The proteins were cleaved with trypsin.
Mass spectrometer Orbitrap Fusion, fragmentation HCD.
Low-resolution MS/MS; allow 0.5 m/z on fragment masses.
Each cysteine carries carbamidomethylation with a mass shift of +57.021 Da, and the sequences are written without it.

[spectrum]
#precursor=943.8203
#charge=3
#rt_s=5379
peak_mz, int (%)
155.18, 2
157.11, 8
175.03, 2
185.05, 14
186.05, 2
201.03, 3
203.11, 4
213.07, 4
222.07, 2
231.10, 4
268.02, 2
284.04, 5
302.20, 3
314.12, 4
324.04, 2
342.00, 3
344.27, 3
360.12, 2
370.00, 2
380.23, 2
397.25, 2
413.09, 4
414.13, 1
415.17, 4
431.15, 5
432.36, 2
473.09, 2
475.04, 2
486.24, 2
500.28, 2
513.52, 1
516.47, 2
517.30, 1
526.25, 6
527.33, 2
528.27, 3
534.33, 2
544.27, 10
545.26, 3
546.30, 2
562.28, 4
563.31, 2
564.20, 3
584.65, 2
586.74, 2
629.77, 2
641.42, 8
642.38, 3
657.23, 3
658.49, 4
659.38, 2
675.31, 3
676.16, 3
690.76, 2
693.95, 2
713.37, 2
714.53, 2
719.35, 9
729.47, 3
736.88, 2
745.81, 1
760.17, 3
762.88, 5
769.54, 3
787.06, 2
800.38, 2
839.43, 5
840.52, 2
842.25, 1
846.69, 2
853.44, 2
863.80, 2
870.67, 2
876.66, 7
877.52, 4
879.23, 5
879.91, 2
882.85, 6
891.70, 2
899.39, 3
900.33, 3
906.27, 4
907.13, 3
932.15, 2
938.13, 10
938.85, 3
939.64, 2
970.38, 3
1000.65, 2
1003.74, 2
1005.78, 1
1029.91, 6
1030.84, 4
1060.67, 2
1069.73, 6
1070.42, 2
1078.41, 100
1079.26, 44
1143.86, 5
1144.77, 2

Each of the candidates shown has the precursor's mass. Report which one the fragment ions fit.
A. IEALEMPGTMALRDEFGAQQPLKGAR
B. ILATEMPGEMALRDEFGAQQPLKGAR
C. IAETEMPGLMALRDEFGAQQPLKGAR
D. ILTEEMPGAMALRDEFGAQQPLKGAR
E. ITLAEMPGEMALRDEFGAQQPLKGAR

Chosen: C (IAETEMPGLMALRDEFGAQQPLKGAR). The matched b and y ions number 13 for A, 14 for B, 19 for C, 12 for D and 14 for E.

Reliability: 0.95
Ion assignments: 431.15 [y4], 544.27 [y5], 641.42 [y6], 769.54 [y7], 1078.41 [y20²⁺], 719.35 [y20³⁺], 185.05 [b2], 314.12 [b3], 415.17 [b4], 675.31 [b6], 657.23 [b6-H2O], 938.13 [prec-H2O³⁺], 545.26 [y5 iso1], 642.38 [y6 iso1]